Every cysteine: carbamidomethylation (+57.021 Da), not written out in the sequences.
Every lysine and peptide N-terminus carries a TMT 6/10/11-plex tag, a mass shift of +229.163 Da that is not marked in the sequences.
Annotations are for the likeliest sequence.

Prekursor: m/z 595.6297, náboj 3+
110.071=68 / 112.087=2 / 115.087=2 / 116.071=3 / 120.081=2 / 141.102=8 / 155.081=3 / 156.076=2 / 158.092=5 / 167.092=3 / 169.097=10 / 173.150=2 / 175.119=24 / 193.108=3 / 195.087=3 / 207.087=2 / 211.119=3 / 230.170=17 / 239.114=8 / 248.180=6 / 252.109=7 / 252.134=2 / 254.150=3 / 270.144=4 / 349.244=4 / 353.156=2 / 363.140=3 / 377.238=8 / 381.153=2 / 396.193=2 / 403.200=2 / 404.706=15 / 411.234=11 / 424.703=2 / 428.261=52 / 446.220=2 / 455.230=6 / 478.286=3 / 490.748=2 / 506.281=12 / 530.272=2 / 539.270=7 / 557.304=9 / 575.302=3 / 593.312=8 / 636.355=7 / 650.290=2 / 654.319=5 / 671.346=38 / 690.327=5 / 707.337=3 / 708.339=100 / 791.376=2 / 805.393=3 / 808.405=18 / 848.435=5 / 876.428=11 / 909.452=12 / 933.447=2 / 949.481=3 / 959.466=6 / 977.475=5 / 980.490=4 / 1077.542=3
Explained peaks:
175.119  y1
428.261  y4
557.304  y5
671.346  y6
808.405  y7
404.706  y7²⁺
909.452  y8
455.230  y8²⁺
980.490  y9
490.748  y9²⁺
1077.542  y10
539.270  y10²⁺
377.238  b1
506.281  b2
593.312  b3
708.339  b4
805.393  b5
876.428  b6
977.475  b7
158.092  y1-NH3
411.234  y4-NH3
654.319  y6-NH3
791.376  y7-NH3
396.193  y7-NH3²⁺
446.220  y8-H2O²⁺
530.272  y10-H2O²⁺
575.302  b3-H2O
690.327  b4-H2O
959.466  b7-H2O
349.244  a1
478.286  a2
848.435  a6
949.481  a7
141.102  internal PA-CO
155.081  internal PG
169.097  internal PA
211.119  internal TH-CO
239.114  internal TH
252.109  internal HN
252.134  internal PAT-H2O
254.150  internal PGV
270.144  internal PAT
353.156  internal THN
363.140  internal HNE-H2O
381.153  internal HNE
650.290  internal PATHNE
110.071  imm(H)
112.087  imm(R-NH3)
120.081  imm(F)
230.170  cleaved tag
ID: FESDPATHNEPGVR
Match confidence: 99%
Alternatives: none close
Molecular formula: C74[13C]4H118N21[15N]O26; Monoisotopic mass: 1783.8692 Da; Bond coverage: 11 of 13; Protein: Septin-11 (Septin11, Q8C1B7); Residues: 66-79; Order not fixed by the main ion series: P11-V13

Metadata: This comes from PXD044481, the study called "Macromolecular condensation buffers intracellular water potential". organism=Mus musculus. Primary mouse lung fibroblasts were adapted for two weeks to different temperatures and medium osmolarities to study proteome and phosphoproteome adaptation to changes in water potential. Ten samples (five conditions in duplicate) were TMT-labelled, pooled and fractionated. Digestion enzyme: trypsin. Fragmentation: HCD; instrument: Q Exactive.